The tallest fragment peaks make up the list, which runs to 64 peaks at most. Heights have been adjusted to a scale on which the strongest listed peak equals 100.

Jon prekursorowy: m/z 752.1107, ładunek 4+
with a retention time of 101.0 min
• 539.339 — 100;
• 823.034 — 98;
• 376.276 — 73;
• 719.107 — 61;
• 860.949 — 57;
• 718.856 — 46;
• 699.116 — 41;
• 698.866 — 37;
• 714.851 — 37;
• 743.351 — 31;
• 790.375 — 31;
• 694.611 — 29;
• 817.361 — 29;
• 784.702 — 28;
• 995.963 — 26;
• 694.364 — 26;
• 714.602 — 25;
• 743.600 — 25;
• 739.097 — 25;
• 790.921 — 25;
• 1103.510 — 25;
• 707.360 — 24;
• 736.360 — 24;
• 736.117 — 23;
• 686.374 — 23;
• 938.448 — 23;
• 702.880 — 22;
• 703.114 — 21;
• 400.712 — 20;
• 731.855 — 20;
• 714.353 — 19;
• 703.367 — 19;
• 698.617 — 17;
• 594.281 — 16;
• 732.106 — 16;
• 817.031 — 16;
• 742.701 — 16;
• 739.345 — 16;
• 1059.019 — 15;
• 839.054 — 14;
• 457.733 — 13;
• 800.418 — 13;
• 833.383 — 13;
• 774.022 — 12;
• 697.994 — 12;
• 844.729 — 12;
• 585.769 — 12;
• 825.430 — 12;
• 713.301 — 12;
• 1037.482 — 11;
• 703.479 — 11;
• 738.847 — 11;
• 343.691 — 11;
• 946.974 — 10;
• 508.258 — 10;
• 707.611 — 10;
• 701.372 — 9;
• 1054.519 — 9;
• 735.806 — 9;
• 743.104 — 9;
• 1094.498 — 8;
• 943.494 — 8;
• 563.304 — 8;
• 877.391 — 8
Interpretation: [+229.1629]-NVEELES[+79.9663]LK[+229.1629]S[+79.9663]AGDTNNM[+15.9949]YK[+229.1629] (near certain)
Elemental formula: C113[13C]12H206N27[15N]3O48P2S; Monoisotopic mass: 3004.4110 Da; Intensity explained: 35%; Bond coverage: 11 of 18; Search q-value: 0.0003; Neutral mass: 3004.414 Da; Order not fixed by the main ion series: N1-E4, L5-E6, S7-K9, S10-A11
Marked peaks: 343.691 = y3²⁺, 376.276 = y1, 400.712 = y4²⁺, 457.733 = y5²⁺, 508.258 = y6²⁺, 539.339 = y2, 585.769 = y8-NH3²⁺, 594.281 = y8²⁺, 686.374 = y3, 701.372 = b4, 713.301 = y10²⁺, 790.921 = b9²⁺, 800.418 = y4, 825.430 = b10-H3PO4²⁺, 860.949 = b11-H3PO4²⁺, 938.448 = b12²⁺, 943.494 = b6, 946.974 = b13-H3PO4²⁺, 995.963 = b13²⁺, 1037.482 = b14-H2O²⁺, 1054.519 = b15-H3PO4²⁺, 1094.498 = b15-H2O²⁺, 1103.510 = b15²⁺

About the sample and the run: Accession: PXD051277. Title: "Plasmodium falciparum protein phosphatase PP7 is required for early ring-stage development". Species of origin: Plasmodium falciparum 3D7. Recorded for this sample: strain: 3D7 DiCre PP7-HA:loxP; material: schizonts (saponin-lysed parasite pellet); medium: RPMI 1640 with Albumax II in human erythrocytes; extract: SMOAC phosphopeptide enrichment, basic reversed-phase fractionation; tmt channels: vehicle (DMSO) vs rapamycin-induced PP7 disruption, 5 each; fraction: fraction 4. The digest was prepared with trypsin. Instrument: Orbitrap Eclipse; fragmentation: CID.